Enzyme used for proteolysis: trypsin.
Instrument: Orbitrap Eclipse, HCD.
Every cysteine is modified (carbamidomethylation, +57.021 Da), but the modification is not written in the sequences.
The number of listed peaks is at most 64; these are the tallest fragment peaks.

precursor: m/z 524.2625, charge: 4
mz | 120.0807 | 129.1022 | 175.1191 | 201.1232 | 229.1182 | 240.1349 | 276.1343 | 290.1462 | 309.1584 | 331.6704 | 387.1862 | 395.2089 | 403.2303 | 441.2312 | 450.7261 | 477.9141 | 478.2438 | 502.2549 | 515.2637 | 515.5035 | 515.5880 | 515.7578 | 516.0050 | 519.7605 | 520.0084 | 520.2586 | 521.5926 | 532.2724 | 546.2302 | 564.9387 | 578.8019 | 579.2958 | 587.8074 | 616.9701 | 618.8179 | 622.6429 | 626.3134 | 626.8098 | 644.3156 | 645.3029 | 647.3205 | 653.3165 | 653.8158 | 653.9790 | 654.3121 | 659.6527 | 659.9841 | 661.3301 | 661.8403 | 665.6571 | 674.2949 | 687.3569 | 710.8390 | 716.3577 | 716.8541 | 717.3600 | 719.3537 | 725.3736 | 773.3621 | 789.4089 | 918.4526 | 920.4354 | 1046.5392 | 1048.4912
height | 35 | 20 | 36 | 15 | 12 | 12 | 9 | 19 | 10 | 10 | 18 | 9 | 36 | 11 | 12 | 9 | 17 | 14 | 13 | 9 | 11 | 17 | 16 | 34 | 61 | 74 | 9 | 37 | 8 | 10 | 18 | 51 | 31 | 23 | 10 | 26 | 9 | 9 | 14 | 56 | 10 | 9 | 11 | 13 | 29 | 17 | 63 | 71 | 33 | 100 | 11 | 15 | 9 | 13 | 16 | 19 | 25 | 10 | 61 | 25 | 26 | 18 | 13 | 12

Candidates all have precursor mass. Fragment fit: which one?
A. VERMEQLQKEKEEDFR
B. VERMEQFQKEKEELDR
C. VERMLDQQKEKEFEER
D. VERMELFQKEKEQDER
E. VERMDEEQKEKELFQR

Pick B, VERMEQFQKEKEELDR.

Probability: 0.99
Marked peaks: 175.1191 [y1], 290.1462 [y2], 403.2303 [y3], 532.2724 [y4], 789.4089 [y6], 395.2089 [y6^2], 918.4526 [y7], 1046.5392 [y8], 587.8074 [y9^2], 441.2312 [y10^3], 725.3736 [y11^2], 622.6429 [y14^3], 665.6571 [y15^3], 229.1182 [b2], 645.3029 [b5], 773.3621 [b6], 387.1862 [b6^2], 920.4354 [b7], 1048.4912 [b8], 653.3165 [b10^2], 717.3600 [b11^2], 521.5926 [b12^3], 450.7261 [y7-H2O^2], 515.2637 [y8-NH3^2], 578.8019 [y9-H2O^2], 579.2958 [y9-NH3^2], 716.8541 [y11-NH3^2], 644.3156 [b10-H2O^2], 201.1232 [a2], 519.7605 [parent-H2O^4], 520.0084 [parent-NH3^4], 276.1343 [QF internal], 546.2302 [ERME internal], 120.0807 [F immonium], 520.2586 [parent-NH3^4 M+1], 653.8158 [b10^2 M+1]